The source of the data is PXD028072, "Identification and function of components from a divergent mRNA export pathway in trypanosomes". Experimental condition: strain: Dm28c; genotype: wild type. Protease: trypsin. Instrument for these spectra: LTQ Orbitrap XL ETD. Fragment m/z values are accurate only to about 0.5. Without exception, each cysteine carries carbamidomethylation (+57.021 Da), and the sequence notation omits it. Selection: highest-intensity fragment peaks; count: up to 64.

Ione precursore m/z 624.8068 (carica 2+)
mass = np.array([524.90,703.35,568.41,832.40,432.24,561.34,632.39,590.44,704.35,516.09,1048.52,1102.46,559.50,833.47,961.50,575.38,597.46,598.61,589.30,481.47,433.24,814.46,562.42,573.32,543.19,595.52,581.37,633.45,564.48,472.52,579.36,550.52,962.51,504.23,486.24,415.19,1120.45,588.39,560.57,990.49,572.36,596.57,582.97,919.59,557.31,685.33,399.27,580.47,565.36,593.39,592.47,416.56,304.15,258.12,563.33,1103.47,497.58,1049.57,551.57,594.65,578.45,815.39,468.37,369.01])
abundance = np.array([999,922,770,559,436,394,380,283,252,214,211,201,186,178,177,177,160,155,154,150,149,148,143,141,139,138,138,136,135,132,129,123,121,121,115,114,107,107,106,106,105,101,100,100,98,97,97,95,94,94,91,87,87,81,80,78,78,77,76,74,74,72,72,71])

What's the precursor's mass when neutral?
M = (m/z − 1.00728) × 2 = 1247.599 Da.

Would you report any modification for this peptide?
The answer is no.

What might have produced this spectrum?
LSSEEAAEREK
Confidence: 99%

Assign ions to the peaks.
[(258.12, "y(2)-H2O"), (399.27, "b(4)-H2O"), (415.19, "y(3)-NH3"), (432.24, "y(3)"), (433.24, "y(3) isotope"), (481.47, "y(8)++"), (524.90, "y(9)++"), (561.34, "y(4)"), (562.42, "y(4) isotope"), (568.41, "y(10)++"), (589.30, "a(6)"), (632.39, "y(5)"), (633.45, "y(5) isotope"), (685.33, "y(6)-H2O"), (703.35, "y(6)"), (704.35, "y(6) isotope"), (814.46, "y(7)-H2O"), (832.40, "y(7)"), (833.47, "y(7) isotope"), (961.50, "y(8)"), (962.51, "y(8) isotope"), (1048.52, "y(9)"), (1049.57, "y(9) isotope"), (1102.46, "b(10)"), (1103.47, "b(10) isotope")]

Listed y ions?
y3, y4, y5, y6, y7, y8, y9 and y10.

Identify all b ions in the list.
b10.

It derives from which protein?
Nodulin-like domain-containing protein (C4B63_48g3, A0A2V2V6I5), residues 214 to 224 (shared; other genes: 25).